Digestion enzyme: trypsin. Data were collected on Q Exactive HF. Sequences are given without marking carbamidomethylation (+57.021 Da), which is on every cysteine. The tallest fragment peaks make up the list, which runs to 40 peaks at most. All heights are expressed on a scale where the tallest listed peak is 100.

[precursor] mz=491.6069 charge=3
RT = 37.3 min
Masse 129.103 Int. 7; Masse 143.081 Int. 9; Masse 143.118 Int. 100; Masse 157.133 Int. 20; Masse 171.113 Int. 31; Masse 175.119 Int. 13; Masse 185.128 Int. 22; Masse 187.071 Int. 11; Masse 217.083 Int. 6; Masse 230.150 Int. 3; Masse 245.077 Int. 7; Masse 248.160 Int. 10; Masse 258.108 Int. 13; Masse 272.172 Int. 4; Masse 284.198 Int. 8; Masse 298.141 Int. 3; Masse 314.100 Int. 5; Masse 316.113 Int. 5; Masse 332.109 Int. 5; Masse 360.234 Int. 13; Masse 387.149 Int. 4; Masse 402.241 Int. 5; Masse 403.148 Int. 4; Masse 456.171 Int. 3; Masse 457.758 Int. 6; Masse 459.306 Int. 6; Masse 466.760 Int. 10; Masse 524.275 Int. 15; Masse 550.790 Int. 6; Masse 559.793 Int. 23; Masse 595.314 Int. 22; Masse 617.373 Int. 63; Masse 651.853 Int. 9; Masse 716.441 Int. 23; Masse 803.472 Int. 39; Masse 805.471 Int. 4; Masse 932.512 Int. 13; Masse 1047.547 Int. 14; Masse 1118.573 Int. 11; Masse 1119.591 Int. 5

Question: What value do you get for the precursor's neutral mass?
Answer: First m/z − 1.00728, then × 3: 1471.799 Da.

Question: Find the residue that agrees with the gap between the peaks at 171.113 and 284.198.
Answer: Difference 113.085, in line with leucine or isoleucine (L/I) (residue mass 113.084).

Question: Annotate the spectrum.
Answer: {"y1 +R": 175.119, "y3 +GK": 360.234, "y4 +V": 459.306, "y6 +GT": 617.373, "y7 +V": 716.441, "y8 +S": 803.472, "y8^2": 402.241, "y9 +E": 932.512, "y9^2": 466.760, "y10 +D": 1047.547, "y10^2": 524.275, "y11 +A": 1118.573, "y11^2": 559.793, "y12^2 +A": 595.314, "y13^2 +L": 651.853, "b2 +GI": 171.113, "b3 +L": 284.198, "y9-H2O^2": 457.758, "y11-H2O^2": 550.790, "a2": 143.118, "internal-AA": 143.081, "internal-LA-CO": 157.133, "internal-LA": 185.128, "internal-AD": 187.071, "internal-ES": 217.083, "internal-DE": 245.077, "internal-AAD": 258.108, "internal-DES-H2O": 314.100, "internal-ADE": 316.113, "internal-DES": 332.109, "internal-AADE": 387.149, "internal-ADES": 403.148}

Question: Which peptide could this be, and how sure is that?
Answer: GILAADESVGTVGKR
Conf.: 99%

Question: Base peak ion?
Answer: For m/z 143.118, the assignment is a2: the first 2 residues (GI), charge 1+, minus CO.